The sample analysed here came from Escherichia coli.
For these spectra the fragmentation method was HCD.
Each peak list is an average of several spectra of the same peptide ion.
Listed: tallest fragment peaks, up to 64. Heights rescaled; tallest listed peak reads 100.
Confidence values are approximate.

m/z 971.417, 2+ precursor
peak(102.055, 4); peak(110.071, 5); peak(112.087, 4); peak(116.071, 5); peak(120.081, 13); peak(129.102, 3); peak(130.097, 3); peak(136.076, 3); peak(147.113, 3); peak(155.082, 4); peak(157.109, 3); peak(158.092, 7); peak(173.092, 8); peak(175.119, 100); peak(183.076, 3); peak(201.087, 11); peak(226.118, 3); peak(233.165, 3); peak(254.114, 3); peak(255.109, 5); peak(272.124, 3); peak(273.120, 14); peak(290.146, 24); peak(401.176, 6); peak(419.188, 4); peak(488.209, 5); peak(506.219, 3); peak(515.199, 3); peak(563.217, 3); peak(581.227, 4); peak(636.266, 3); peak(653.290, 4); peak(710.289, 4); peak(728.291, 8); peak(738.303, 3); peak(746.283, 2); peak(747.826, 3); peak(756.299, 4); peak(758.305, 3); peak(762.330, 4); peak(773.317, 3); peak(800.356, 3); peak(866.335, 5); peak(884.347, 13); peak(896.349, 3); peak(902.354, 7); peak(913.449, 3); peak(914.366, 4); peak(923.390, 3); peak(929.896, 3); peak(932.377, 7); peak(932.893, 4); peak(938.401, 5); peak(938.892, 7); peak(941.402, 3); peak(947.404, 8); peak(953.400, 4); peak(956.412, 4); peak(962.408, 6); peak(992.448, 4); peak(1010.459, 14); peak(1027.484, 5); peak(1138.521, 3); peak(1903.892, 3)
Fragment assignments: 102.055 is a1; 112.087 is R-NH3 immonium; 120.081 is F immonium; 157.109 is y1-H2O; 158.092 is y1-NH3; 173.092 is a2; 175.119 is y1; 183.076 is b2-H2O; 201.087 is b2; 254.114 is b3-H2O; 272.124 is b3; 273.120 is y2-NH3; 290.146 is y2; 401.176 is y3-H2O; 419.188 is y3; 488.209 is y4-H2O; 506.219 is y4; 515.199 is internal SLFE[+37.9559]; 636.266 is y5-NH3; 653.290 is y5; 762.330 is y12-H2O²⁺; 800.356 is y6; 913.449 is y7; 962.408 is p-H2O²⁺; 1010.459 is y8-NH3; 1027.484 is y8
Peptide call: EAAESLFENLFFSEDR with a potassium ion in place of a proton (+37.956 Da); the site is not settled - 0.99
Species: Escherichia coli